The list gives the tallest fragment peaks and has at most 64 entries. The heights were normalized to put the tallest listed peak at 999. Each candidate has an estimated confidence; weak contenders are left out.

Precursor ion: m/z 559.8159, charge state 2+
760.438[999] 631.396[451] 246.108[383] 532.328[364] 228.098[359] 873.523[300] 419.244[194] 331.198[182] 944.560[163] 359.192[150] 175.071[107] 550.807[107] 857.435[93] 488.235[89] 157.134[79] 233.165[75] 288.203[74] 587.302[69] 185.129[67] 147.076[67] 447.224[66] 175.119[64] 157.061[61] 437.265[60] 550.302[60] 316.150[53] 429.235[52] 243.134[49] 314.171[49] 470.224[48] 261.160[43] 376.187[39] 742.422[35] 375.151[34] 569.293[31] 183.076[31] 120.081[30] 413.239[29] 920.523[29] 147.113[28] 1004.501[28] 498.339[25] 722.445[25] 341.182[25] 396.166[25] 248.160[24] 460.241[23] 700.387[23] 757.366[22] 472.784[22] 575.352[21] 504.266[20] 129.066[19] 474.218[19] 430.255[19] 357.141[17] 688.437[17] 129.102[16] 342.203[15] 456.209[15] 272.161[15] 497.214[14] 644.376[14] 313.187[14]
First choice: SSAIEVIMLR
How sure: very high
Mods: none; Error: +0.6 ppm; Cleavages seen: 8 of 9; Residues the ladder does not order: none
Peak labels: [(147.076, "a2"), (157.061, "b2-H2O"), (157.134, "internal AI-CO"), (175.071, "b2"), (175.119, "y1"), (185.129, "internal AI"), (228.098, "b3-H2O"), (243.134, "internal IE"), (246.108, "b3"), (272.161, "internal SAI"), (288.203, "y2"), (314.171, "internal AIE"), (331.198, "a4"), (341.182, "b4-H2O"), (342.203, "internal IEV"), (359.192, "b4"), (413.239, "internal AIEV"), (419.244, "y3"), (437.265, "y7++"), (460.241, "a5"), (470.224, "b5-H2O"), (472.784, "y8++"), (488.235, "b5"), (532.328, "y4"), (550.807, "precursor-H2O++"), (569.293, "b6-H2O"), (587.302, "b6"), (631.396, "y5"), (700.387, "b7"), (742.422, "y6-H2O"), (760.438, "y6"), (873.523, "y7"), (944.560, "y8")]

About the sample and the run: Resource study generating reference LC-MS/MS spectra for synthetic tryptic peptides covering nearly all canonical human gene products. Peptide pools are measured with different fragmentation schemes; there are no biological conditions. These are HCD spectra. These are synthetic peptides, not a digest.